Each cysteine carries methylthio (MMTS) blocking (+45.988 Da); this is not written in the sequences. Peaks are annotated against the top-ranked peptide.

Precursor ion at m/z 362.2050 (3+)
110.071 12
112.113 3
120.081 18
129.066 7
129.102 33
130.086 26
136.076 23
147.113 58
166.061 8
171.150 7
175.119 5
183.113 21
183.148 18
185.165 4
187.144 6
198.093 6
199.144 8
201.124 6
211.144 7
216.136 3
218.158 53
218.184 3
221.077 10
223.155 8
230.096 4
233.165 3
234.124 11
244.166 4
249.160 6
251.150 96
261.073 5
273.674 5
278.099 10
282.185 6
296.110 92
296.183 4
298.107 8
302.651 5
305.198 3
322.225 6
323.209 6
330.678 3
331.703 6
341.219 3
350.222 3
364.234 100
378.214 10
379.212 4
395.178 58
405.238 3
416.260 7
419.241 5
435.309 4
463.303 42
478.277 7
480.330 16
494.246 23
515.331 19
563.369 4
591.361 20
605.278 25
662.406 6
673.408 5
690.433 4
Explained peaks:
* 364.234 = b3
* 251.150 = b2
* 296.110 = y2
* 147.113 = y1
* 395.178 = y3
* 463.303 = b4
* 129.102 = y1-H2O
* 130.086 = y1-NH3
* 605.278 = y5-NH3
* 494.246 = y4
* 591.361 = b5
* 110.071 = immonium H
* 278.099 = y2-H2O
* 223.155 = a2
* 199.144 = internal VV
* 171.150 = internal VV-CO
* 478.277 = internal HIVQ
* 198.093 = y3^2+
* 673.408 = b6-NH3
* 435.309 = a4
* 296.183 = b5^2+
* 690.433 = b6
* 563.369 = a5
* 341.219 = internal IVQ
Assignment: LHIVQVVCK
ID confidence: 0.99
Close rivals: none close
Mods: only the fixed ones | Calculated mass: 1083.5933 Da | Bond coverage: 7 of 8 | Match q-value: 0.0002 | Measured neutral mass: 1083.593 Da | Residues whose order the peaks leave open: L1-H2

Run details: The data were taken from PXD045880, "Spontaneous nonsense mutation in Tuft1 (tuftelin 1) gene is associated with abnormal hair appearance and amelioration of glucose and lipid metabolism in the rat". Species: Rattus norvegicus. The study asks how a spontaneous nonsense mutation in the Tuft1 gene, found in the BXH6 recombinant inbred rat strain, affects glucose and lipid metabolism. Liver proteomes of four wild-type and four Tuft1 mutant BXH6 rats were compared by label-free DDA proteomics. Sample details: strain: BXH6 recombinant inbred; material: liver; genotype: Tuft1 nonsense mutant. The digest was prepared with trypsin. Spectra from Orbitrap Exploris 480, fragmentation method HCD.